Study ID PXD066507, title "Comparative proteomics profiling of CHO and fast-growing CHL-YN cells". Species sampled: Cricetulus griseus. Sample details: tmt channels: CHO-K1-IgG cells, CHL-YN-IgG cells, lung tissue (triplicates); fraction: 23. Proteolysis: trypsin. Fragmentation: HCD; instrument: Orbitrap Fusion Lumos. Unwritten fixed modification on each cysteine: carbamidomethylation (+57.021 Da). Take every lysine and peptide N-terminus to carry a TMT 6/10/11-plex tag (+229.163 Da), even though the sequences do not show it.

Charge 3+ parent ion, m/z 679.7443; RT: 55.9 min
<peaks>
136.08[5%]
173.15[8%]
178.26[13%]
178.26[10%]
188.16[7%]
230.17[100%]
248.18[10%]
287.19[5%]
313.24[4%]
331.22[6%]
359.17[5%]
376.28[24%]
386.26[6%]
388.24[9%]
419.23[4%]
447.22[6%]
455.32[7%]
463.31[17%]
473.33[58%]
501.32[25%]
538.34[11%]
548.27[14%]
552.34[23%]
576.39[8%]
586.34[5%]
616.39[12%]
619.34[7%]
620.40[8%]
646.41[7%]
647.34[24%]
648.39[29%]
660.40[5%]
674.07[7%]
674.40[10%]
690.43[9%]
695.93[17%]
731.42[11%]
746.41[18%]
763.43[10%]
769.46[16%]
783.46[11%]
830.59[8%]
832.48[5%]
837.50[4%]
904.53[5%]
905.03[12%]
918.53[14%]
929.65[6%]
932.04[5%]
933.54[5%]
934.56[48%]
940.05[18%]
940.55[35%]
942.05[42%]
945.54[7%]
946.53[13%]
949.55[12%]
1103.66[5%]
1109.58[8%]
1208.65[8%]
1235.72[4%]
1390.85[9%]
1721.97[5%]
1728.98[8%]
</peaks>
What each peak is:
y1 376.28
y2 463.31
y3 576.39
y4 690.43
y5 837.50
y6 934.56
y7++ 646.41
b1 287.19
b2 447.22
b3 548.27
b4 647.34
b5 746.41
b6 1103.66
b6++ 552.34
b9++ 731.42
a2 419.23
a4 619.34
parent-NH3+++ 674.07
PFN internal 359.17
cleaved tag 230.17
parent-NH3+++ iso1 674.40
Call: GCTVVKPFNLSK
How sure: 0.99
Not ruled out: none
Mods: only the fixed ones | Monoisotopic mass: 2036.2061 Da | Intensity explained: 41% | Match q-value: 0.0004 | Protein: Targeting protein for Xklp2 isoform X1 (Tpx2, A0A9J7G6C5) | Protein positions: 304-315 | Observed mass: 2036.211 Da | Order taken from the database: none
Further peaks fit a co-eluting peptide: TGIFPSNYVKPK (3+, m/z 680.08): b2 388.24, y2 473.33, b3 501.32, b4 648.39, y3 830.59, b6 832.48, y4 929.65, b8 1109.58, b9 1208.65, y8 1390.85